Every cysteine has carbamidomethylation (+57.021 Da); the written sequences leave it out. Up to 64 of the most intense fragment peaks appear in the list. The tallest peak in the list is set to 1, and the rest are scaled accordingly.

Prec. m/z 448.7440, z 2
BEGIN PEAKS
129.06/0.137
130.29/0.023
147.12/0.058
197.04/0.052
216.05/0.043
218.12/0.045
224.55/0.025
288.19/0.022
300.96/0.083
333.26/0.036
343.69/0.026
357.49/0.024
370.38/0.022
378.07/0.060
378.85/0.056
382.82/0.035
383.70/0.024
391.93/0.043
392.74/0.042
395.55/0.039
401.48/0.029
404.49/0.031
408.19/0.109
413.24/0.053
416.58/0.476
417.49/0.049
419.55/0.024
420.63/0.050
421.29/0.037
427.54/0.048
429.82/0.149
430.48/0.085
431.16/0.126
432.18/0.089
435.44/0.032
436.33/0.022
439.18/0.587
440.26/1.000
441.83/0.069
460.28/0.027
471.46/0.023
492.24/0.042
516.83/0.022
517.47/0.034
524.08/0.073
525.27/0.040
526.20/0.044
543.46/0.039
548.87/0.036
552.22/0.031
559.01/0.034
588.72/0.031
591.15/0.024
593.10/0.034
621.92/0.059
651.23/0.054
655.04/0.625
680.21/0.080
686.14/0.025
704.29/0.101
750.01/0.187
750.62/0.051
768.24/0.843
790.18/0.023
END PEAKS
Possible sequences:
* KIMMM[+15.9949]VK (confidence 80%)
* KIMM[+15.9949]MVK (confidence 15%)
Positional isomers that this scan does not fully resolve.
Protein: 6-phosphogluconate dehydrogenase, decarboxylating (C8U37_10721, A0A2T5ILF1) | Position in protein: 69-75 | Precursor neutral mass: 895.473 Da
Explained peaks (first sequence):
* 768.24 = y6
* 655.04 = y5
* 750.01 = b6
* 129.06 = y1-H2O
* 524.08 = y4
* 147.12 = y1
* 651.23 = b5

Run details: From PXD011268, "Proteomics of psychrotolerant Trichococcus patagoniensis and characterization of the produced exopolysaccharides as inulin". Sample organism: Trichococcus patagoniensis. Recorded for this sample: strain: DSM 18806T; material: cells; treatment: growth at 0 °C; extract: French press lysate, in-gel tryptic digest; fraction: gel slice c. The digest was prepared with trypsin. Recorded with CID fragmentation (instrument: LTQ Orbitrap). Fragment masses are of low resolution, good to about 0.5 m/z.